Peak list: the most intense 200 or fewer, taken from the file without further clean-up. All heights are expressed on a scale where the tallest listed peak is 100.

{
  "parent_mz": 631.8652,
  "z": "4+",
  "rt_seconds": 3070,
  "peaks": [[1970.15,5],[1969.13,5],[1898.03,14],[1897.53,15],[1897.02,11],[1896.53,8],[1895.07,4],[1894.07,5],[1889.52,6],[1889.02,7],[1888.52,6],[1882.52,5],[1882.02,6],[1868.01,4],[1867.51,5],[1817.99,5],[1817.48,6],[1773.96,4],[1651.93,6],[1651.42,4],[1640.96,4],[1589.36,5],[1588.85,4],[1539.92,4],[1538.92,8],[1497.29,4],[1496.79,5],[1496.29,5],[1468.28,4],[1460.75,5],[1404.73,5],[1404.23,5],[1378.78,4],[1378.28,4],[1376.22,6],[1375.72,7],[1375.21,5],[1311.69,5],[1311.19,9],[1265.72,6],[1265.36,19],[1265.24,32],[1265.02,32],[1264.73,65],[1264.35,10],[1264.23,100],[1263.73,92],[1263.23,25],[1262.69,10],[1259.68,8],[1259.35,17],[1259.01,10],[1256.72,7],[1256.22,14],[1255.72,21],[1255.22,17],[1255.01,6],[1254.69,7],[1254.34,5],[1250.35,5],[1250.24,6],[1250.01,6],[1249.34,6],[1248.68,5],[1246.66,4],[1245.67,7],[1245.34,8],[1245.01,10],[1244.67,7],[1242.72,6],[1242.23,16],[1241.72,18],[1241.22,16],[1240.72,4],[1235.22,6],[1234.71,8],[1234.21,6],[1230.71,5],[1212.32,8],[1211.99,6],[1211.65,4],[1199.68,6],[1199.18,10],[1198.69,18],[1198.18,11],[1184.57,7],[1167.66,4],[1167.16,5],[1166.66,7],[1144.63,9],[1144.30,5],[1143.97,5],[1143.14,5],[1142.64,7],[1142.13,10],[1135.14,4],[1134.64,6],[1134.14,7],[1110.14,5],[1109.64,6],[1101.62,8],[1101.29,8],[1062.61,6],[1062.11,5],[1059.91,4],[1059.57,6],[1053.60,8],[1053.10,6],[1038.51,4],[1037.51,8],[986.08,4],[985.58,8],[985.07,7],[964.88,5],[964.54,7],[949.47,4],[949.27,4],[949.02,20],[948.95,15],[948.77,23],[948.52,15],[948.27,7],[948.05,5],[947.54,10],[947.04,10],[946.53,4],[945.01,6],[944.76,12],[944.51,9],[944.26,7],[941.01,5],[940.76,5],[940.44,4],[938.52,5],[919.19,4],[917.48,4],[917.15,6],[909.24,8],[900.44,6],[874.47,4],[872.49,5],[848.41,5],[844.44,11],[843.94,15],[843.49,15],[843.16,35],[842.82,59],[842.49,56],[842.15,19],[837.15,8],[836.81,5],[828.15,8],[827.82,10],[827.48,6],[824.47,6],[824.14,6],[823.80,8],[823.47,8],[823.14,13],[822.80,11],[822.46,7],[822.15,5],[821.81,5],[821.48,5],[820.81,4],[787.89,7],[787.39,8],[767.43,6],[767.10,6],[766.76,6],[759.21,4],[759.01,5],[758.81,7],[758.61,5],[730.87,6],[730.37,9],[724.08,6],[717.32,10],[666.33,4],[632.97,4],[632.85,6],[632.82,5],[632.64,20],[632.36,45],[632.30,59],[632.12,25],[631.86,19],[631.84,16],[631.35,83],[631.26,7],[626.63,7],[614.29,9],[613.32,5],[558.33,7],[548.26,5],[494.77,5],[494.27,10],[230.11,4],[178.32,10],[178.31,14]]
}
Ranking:
1) LLEPLVTQVTTLVNTSNKGPSGKK: 90%
Modifications: none
Theoretical neutral mass: 2523.4272 Da
Precursor mass error: +1.8 ppm
Cleavages seen: 6 of 23
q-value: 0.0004
Protein match: Catenin alpha-2 (CTNNA2, P26232)
Residues whose order the peaks leave open: E3-N14, T15-K18, G19-P20, S21-G22
Ion assignments: {"494.27": "z10^2+", "494.77": "z10^2+ M+1", "558.33": "z6+H", "631.86": "precursor^4+", "632.12": "precursor^4+ M+1", "766.76": "y22^3+", "767.10": "y22^3+ M+1", "767.43": "y22^3+ M+2", "842.15": "precursor^3+", "985.07": "c18^2+", "985.58": "c18^2+ M+1", "986.08": "c18^2+ M+2", "1062.11": "c20^2+", "1062.61": "c20^2+ M+1", "1134.14": "c22^2+", "1134.64": "c22^2+ M+1", "1135.14": "c22^2+ M+2", "1198.18": "c23^2+", "1198.69": "c23^2+ M+1", "1199.18": "c23^2+ M+2", "1199.68": "c23^2+ M+3", "1538.92": "c14", "1539.92": "c14 M+1", "1969.13": "c18", "1970.15": "c18 M+1"}

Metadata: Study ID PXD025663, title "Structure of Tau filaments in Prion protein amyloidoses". Source species: Homo sapiens. Conditions of this sample: material: frontal cortex; clinical group: Alzheimer disease; extract: sarkosyl-insoluble Tau fraction. Digestion protease: trypsin. MS2 spectra: EThcD, acquired on Orbitrap Fusion Lumos.